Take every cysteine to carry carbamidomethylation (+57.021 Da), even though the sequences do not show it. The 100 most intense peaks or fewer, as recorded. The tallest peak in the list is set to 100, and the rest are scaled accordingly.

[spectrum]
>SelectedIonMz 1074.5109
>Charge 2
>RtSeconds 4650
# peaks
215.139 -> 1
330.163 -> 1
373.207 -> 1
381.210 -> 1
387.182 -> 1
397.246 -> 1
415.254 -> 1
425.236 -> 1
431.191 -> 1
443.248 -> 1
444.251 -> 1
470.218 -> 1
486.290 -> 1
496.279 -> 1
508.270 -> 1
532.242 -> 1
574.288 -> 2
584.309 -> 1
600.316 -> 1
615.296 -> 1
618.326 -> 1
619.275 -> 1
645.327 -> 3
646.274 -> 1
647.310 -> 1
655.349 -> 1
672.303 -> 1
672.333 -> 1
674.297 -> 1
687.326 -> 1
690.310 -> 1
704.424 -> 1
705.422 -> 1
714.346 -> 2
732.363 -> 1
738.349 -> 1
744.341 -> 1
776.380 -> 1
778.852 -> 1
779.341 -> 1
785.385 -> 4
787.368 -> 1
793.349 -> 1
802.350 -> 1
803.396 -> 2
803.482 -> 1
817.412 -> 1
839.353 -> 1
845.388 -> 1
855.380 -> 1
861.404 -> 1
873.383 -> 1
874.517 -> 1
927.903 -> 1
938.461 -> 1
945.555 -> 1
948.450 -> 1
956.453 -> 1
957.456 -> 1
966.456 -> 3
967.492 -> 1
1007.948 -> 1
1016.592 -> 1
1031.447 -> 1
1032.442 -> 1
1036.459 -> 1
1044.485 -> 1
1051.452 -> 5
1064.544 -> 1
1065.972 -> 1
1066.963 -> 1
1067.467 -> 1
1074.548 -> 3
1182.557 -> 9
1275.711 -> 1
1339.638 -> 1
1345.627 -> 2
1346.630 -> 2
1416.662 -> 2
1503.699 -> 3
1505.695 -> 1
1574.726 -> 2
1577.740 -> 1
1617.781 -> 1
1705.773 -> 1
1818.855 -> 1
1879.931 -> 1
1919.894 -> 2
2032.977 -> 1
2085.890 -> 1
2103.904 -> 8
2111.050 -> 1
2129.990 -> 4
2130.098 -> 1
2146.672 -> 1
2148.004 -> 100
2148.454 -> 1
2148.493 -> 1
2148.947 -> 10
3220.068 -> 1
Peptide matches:
* DITLMASAYPEFHYQSFK, fairly confident, 90%
Modifications: none
Molecular formula: C100H142N22O29S
Theoretical neutral mass: 2147.0034 Da
Error: +1.8 ppm
Share of listed intensity explained: 72%
Cleavages seen: 13 of 17
Neutral mass: 2147.007 Da
Interpreted peaks: 381.210 (y(3)) | 672.333 (y(5)) | 956.453 (y(7)) | 1182.557 (y(9)) | 1345.627 (y(10)) | 1416.662 (y(11)) | 1503.699 (y(12)) | 1574.726 (y(13)) | 1705.773 (y(14)) | 1818.855 (y(15)) | 1919.894 (y(16)) | 2032.977 (y(17)) | 330.163 (b(3)) | 443.248 (b(4)) | 574.288 (b(5)) | 645.327 (b(6)) | 732.363 (b(7)) | 803.396 (b(8)) | 966.456 (b(9)) | 1339.638 (b(12)) | 938.461 (y(7)-H2O) | 778.852 (y(13)-H2O++) | 779.341 (y(13)-NH3++) | 425.236 (b(4)-H2O) | 714.346 (b(7)-H2O) | 785.385 (b(8)-H2O) | 948.450 (b(9)-H2O) | 415.254 (a(4)) | 2148.004 (parent) | 674.297 (internal PEFHY) | 802.350 (internal PEFHYQ) | 957.456 (y(7) M+1) | 1346.630 (y(10) M+1)
Probable co-eluting peptide: ATLDVDEEGTTAAAVTTIEIK, 2+, precursor 1074.55. Ions: 615.296 (b(6)) | 744.341 (b(7)) | 803.482 (y(7)) | 873.383 (b(8)) | 945.555 (y(9)) | 1016.592 (y(10)) | 1031.447 (b(10)) | 1275.711 (y(13))

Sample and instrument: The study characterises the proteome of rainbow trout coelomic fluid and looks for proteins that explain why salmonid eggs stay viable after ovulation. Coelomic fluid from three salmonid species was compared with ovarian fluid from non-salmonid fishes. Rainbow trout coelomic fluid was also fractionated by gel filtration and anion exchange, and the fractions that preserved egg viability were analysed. Enzymatic digestion was performed using trypsin. The mass spectrometer used for acquisition was timsTOF Pro.